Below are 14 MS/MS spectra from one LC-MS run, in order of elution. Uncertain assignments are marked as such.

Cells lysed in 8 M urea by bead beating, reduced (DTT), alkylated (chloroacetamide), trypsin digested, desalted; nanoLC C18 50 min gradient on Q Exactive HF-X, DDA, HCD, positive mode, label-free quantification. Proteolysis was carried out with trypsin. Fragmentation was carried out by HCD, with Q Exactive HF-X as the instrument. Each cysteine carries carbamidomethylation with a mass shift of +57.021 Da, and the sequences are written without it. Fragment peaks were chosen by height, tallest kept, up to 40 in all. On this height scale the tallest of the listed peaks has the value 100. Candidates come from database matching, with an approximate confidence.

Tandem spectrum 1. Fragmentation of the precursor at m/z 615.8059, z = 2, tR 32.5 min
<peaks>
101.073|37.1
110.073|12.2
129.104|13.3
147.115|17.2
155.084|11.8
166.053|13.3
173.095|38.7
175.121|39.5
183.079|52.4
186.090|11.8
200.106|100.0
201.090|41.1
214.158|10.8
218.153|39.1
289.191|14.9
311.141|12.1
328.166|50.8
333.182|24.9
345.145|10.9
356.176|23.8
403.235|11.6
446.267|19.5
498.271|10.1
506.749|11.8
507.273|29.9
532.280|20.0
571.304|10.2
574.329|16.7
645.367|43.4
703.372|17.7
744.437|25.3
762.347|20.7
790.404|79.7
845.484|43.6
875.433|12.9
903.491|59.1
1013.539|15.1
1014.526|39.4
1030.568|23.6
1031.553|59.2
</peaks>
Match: AFHLAN(deam)GDTQR
Posterior probability: 60%
Alternative assignments: AFHLANGDTQ(deam)R (confidence 5%)
Same sequence; the site is what is uncertain.
Peak assignments, assuming the first: immonium Q = 101.07, immonium H = 110.07, y1 = 175.12, b6^2 = 328.17, b3 = 356.18, y9^2 = 506.75, y7 = 762.35, y8 = 875.43

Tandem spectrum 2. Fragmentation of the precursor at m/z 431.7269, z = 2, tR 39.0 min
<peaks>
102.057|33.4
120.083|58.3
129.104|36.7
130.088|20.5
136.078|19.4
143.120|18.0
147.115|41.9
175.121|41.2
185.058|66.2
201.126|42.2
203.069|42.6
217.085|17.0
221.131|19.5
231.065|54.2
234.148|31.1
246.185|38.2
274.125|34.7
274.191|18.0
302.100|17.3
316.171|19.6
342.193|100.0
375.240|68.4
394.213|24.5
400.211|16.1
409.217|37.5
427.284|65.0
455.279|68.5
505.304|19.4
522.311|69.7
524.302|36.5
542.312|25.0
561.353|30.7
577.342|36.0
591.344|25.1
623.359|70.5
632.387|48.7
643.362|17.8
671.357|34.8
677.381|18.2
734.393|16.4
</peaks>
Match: DDAMAIVK
Posterior probability: 95%
Chemical formula: C36H63N9O13S | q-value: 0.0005
Peak assignments: y1-H2O = 129.10, y1-NH3 = 130.09, y1 = 147.12, a2 = 203.07, b2 = 231.07, y2 = 246.19, b3 = 302.10, y5 = 561.35, y6 = 632.39

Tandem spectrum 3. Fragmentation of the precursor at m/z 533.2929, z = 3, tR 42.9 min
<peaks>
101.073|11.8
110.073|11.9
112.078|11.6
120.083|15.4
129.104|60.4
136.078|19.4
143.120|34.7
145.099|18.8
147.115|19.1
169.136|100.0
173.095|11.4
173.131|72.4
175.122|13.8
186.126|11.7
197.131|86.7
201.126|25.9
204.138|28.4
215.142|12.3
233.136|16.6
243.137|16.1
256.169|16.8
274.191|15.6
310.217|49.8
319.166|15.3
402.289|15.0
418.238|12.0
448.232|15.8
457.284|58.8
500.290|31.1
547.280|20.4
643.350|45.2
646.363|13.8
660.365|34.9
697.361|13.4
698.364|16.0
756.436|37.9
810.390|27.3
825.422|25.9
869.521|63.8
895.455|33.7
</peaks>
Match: AGLKPN(deam)DQILEVDGK
Posterior probability: 90%
Chemical formula: C69H116N18O25 | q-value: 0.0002
Peak assignments: a2 = 101.07, y1-H2O = 129.10, y1 = 147.12, y2-H2O = 186.13, y2 = 204.14, y3 = 319.17, y4 = 418.24, y5 = 547.28, y6 = 660.37, b7 = 697.36, b8 = 825.42

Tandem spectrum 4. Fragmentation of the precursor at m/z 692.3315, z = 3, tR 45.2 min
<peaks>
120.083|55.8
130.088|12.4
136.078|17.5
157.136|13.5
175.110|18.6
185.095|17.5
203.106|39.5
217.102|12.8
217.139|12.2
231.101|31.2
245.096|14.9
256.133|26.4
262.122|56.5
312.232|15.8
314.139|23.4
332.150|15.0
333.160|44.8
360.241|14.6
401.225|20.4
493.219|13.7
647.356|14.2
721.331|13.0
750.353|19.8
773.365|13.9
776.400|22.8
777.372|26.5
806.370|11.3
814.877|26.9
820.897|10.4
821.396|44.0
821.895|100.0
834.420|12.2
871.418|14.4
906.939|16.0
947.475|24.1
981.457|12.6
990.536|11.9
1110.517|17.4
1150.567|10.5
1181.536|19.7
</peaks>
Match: FNAIEGEYCTIETADGRK selected as M+1
Posterior probability: 99%
Chemical formula: C88H136N24O32S | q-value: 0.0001
Peak assignments: immonium F = 120.08, y1-NH3 = 130.09, immonium Y = 136.08, b2-NH3 = 245.10, b2 = 262.12, b3 = 333.16, y3 = 360.24, y6 = 647.36, y13^2 = 750.35, y7 = 776.40, y14-NH3^2 = 806.37, y14^2 = 814.88, y15^2 = 871.42, y16^2 = 906.94, y9 = 990.54, y10 = 1150.57

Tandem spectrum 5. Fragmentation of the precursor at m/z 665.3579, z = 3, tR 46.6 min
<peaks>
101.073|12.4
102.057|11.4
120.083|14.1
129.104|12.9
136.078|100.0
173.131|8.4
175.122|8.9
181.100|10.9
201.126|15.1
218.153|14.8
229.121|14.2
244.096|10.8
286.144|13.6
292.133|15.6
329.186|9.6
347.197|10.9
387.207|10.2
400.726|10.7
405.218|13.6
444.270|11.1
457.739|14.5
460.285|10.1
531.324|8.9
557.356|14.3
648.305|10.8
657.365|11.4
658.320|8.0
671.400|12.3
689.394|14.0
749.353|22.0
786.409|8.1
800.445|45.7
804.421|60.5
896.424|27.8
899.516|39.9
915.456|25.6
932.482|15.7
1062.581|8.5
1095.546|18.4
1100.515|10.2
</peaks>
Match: KALMINEVYQN(deam)GTALEAK
Posterior probability: 99%
Chemical formula: C87H144N22O29S | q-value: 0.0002
Peak assignments: immonium Q = 101.07, immonium E = 102.06, y1-H2O = 129.10, immonium Y = 136.08, y2-NH3 = 201.13, y2 = 218.15, int. EV = 229.12, int. NE = 244.10, int. YQ = 292.13, y3-H2O = 329.19, y3 = 347.20, b7^2 = 400.73, b4 = 444.27, y9-H2O^2 = 457.74, y4 = 460.29, y5 = 531.32, b5 = 557.36, b6 = 671.40, y7 = 689.39, y8-H2O = 786.41, b7 = 800.45, y8 = 804.42, b8 = 899.52, y9-NH3 = 915.46, y9 = 932.48, b9 = 1062.58, y10 = 1095.55

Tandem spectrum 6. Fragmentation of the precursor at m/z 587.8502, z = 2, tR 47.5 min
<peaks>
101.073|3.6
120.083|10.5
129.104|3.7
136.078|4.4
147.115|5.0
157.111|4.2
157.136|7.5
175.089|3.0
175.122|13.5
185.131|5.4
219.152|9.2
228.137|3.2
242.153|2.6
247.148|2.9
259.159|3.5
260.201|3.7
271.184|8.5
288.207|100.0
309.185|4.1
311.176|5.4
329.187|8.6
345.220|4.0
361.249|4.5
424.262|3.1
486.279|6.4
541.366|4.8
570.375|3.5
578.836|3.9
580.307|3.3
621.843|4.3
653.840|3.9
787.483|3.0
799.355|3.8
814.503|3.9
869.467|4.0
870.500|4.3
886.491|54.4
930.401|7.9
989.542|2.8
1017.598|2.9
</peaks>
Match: RFPIGSIDIR selected as M+1
Posterior probability: 30%
Peak assignments: immonium F = 120.08, y1 = 175.12, y2 = 288.21, prec-NH3^2 = 578.84, b8-NH3 = 869.47, y8 = 870.50, b8 = 886.49

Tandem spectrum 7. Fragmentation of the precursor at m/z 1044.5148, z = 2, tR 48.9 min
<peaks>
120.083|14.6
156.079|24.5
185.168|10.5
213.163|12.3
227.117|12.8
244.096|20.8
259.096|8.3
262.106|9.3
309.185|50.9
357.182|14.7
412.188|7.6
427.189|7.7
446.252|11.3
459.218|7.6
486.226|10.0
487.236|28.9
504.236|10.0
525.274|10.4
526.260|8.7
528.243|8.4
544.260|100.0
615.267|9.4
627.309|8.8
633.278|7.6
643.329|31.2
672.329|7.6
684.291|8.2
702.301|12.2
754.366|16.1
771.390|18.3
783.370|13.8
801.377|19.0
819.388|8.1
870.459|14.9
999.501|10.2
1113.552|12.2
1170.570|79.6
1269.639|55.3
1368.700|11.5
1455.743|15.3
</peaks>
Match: SSSIEESVVGNEVQVGPYAH
Posterior probability: 99%
Chemical formula: C89H138N24O34 | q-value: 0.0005 | Cleavage: one end was not made by the enzyme
Peak assignments: y1 = 156.08, y2 = 227.12, b3-H2O = 244.10, int. EE = 259.10, b3 = 262.11, b4-H2O = 357.18, int. SIEE = 459.22, b5-H2O = 486.23, y4 = 487.24, b5 = 504.24, y5 = 544.26, b6-H2O = 615.27, b6 = 633.28, y6 = 643.33, b7-H2O = 702.30, y7-NH3 = 754.37, y7 = 771.39, b8-H2O = 801.38, b8 = 819.39, y8 = 870.46, y9 = 999.50, y10 = 1113.55, y11 = 1170.57, y12 = 1269.64, y13 = 1368.70, y14 = 1455.74

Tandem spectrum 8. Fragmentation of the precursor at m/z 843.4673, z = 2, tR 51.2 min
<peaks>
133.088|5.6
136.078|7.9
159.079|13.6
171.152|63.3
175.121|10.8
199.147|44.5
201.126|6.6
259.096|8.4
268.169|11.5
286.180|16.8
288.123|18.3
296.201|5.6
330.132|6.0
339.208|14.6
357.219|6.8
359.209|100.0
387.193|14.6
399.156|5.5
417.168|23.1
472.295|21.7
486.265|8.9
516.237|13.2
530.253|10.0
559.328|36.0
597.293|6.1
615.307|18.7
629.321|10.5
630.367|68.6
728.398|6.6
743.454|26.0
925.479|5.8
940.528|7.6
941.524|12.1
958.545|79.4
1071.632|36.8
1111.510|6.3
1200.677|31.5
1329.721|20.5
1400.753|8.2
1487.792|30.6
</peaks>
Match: VVSAEEINTIASLPSR
Posterior probability: 99%
Chemical formula: C72H124N20O26 | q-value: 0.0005 | Cleavage: one end was not made by the enzyme
Peak assignments: int. SA = 159.08, a2 = 171.15, y1 = 175.12, b2 = 199.15, int. SL = 201.13, int. EE = 259.10, b3-H2O = 268.17, b3 = 286.18, int. SAE = 288.12, int. AEE = 330.13, b4-H2O = 339.21, b4 = 357.22, y3 = 359.21, int. VSAE = 387.19, int. SAEE = 417.17, y4 = 472.30, b5 = 486.27, y5 = 559.33, b6-H2O = 597.29, b6 = 615.31, y6 = 630.37, b7 = 728.40, y7 = 743.45, b9-H2O = 925.48, y9-H2O = 940.53, y9-NH3 = 941.52, y9 = 958.55, y10 = 1071.63, y11 = 1200.68, y12 = 1329.72, y13 = 1400.75, y14 = 1487.79

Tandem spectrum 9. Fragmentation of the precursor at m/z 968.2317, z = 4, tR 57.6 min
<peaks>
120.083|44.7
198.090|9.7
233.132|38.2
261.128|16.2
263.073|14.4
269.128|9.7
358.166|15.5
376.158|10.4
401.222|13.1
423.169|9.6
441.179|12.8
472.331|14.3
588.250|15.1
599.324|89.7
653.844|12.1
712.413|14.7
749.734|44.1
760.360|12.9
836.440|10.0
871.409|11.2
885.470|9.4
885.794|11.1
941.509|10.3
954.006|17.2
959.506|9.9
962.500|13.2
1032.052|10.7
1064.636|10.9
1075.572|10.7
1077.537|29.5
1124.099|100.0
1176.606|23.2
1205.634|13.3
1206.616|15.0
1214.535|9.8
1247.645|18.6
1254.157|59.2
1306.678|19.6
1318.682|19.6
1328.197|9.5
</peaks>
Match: GGTAGNFYALDM(ox)FPYPSGVGLHVGHPEGYTATDILAR selected as M+2
Posterior probability: 85%
Chemical formula: C175H255N45O53S | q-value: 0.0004
Peak assignments: immonium F = 120.08, b3-H2O = 198.09, int. PY-CO = 233.13, int. PY = 261.13, int. DM(ox) = 263.07, b4-H2O = 269.13, int. LDM(ox) = 376.16, b6-NH3 = 441.18, y4 = 472.33, b7-NH3 = 588.25, y12^2 = 653.84, y22^3 = 749.73, y24^3 = 836.44, y25^3 = 885.47, y18^2 = 954.01, y20^2 = 1032.05, y21^2 = 1075.57, y22^2 = 1124.10, y23^2 = 1205.63, b12 = 1214.54, y24^2 = 1254.16, y12 = 1306.68, y25-H2O^2 = 1318.68

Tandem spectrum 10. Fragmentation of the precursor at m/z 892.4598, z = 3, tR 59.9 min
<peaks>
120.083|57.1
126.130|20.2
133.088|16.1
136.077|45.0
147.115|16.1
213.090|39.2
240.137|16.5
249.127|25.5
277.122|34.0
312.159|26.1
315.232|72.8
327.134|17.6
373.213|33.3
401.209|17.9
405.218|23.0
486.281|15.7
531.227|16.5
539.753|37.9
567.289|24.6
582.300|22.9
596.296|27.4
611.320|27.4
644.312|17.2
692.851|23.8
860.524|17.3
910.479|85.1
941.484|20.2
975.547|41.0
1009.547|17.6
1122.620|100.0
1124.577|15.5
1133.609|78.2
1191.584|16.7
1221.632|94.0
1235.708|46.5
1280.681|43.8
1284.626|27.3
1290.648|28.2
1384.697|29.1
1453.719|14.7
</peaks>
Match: FPDKYTPNDLVYPDVPFVFGSEK selected as M+1
Posterior probability: 90%
Chemical formula: C128H180N26O37 | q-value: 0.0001
Peak assignments: immonium F = 120.08, immonium Y = 136.08, y1 = 147.12, int. PD = 213.09, int. PDV = 312.16, int. PND = 327.13, b9^2 = 539.75, y5 = 567.29, b10^2 = 596.30, y11^2 = 611.32, y12^2 = 692.85, y8 = 910.48, y9 = 1009.55, y10 = 1124.58, b10 = 1191.58, y11 = 1221.63, b11 = 1290.65, y12 = 1384.70, b12 = 1453.72

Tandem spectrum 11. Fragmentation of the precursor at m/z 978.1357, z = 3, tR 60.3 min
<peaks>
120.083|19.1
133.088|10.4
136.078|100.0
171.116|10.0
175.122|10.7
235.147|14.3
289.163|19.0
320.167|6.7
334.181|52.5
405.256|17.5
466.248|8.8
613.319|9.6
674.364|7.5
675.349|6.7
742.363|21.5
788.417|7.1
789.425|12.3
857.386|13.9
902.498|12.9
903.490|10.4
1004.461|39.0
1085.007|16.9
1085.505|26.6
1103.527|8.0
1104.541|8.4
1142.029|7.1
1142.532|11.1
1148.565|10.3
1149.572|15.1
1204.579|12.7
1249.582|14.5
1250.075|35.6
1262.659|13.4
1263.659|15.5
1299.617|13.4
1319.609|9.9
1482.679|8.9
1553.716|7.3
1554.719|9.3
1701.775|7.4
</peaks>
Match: IGYVSQNPAYHFAYDTVFDEFYQR selected as M+2
Posterior probability: 90%
Chemical formula: C138H184N32O40 | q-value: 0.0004
Peak assignments: immonium F = 120.08, immonium Y = 136.08, b2 = 171.12, y1 = 175.12, int. GYV = 320.17, b3 = 334.18, y3 = 466.25, y4 = 613.32, y5 = 742.36, y6 = 857.39, y7 = 1004.46, y17^2 = 1085.01, y17^2 M+1 = 1085.51, y8 = 1103.53, y18^2 = 1142.03, y18^2 M+1 = 1142.53, y9 = 1204.58, y20^2 = 1249.58, y20^2 M+1 = 1250.08, y10 = 1319.61, y11 = 1482.68, y12 = 1553.72, y12 M+1 = 1554.72

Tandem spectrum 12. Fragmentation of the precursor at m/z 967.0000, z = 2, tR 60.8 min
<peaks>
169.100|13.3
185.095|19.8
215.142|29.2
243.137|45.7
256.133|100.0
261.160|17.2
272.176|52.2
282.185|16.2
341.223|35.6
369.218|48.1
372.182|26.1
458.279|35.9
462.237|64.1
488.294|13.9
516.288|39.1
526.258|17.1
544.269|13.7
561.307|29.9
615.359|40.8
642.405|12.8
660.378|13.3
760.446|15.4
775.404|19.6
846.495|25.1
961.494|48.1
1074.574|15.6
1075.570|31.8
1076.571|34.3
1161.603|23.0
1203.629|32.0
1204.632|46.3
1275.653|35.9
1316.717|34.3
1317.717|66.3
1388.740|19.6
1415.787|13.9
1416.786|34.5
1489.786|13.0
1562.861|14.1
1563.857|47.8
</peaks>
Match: LEEATLNSIWDVVSNNK selected as M+1
Posterior probability: 99%
Chemical formula: C84H134N22O30 | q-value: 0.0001
Peak assignments: a2 = 215.14, b2 = 243.14, y2 = 261.16, b3 = 372.18, y4 = 462.24, b5-H2O = 526.26, b5 = 544.27, y5 = 561.31, y6 = 660.38, y7 = 775.40, y8 = 961.49, y9 = 1074.57, y9 M+1 = 1075.57, y9 M+2 = 1076.57, y10 = 1161.60, y11 = 1275.65, y12 = 1388.74, y13 = 1489.79

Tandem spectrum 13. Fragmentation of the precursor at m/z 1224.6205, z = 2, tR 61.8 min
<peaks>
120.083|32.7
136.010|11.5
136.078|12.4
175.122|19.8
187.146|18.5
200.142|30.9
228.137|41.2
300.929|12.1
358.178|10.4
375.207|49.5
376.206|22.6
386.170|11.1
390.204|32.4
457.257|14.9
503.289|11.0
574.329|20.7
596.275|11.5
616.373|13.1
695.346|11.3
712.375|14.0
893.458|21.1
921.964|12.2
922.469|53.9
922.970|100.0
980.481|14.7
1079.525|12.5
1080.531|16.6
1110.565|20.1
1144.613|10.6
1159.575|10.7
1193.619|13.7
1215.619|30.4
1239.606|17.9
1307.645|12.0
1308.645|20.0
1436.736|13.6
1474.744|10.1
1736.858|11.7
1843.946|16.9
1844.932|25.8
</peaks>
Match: N(deam)GNVLNVFDGSWSQQNIAIAGDK
Posterior probability: 60%
Alternative assignments: NGN(deam)VLNVFDGSWSQQNIAIAGDK (confidence 25%)
Same sequence; the site is what is uncertain.
Peak assignments, assuming the first: immonium F = 120.08, a4 = 358.18, b4 = 386.17, y4 = 390.20, y5 = 503.29, y6 = 574.33, b6-NH3 = 596.28, b7-NH3 = 695.35, b7 = 712.38, y11 = 1144.61, prec-H2O^2 = 1215.62, y14 = 1474.74, y16 = 1736.86

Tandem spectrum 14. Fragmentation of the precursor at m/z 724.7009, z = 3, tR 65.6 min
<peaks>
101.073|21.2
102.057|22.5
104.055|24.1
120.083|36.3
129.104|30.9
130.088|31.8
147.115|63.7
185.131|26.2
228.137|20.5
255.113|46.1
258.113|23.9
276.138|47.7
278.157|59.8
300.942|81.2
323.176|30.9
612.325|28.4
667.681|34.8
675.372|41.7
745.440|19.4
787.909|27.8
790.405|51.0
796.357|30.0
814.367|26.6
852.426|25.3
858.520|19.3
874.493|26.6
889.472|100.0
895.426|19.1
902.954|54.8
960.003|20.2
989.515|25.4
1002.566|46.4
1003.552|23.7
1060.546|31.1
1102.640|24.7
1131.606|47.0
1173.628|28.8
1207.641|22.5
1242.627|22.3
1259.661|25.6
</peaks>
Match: NGT(-h2o)LTEESVQEIVDHFIMK
Posterior probability: 85%
Chemical formula: C95H150N24O32S | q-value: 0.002
Peak assignments: immonium Q = 101.07, immonium E = 102.06, immonium M = 104.06, immonium F = 120.08, y1-H2O = 129.10, y1-NH3 = 130.09, y1 = 147.12, int. VQ = 228.14, b3 = 255.11, int. QE = 258.11, y2 = 278.16, y17^3 = 667.68, y5 = 675.37, y13^2 = 787.91, y6 = 790.41, b8-H2O = 796.36, b8 = 814.37, y14^2 = 852.43, y7 = 889.47, b9-H2O = 895.43, y15^2 = 902.95, y8 = 1002.57, y9 = 1131.61, y10-NH3 = 1242.63, y10 = 1259.66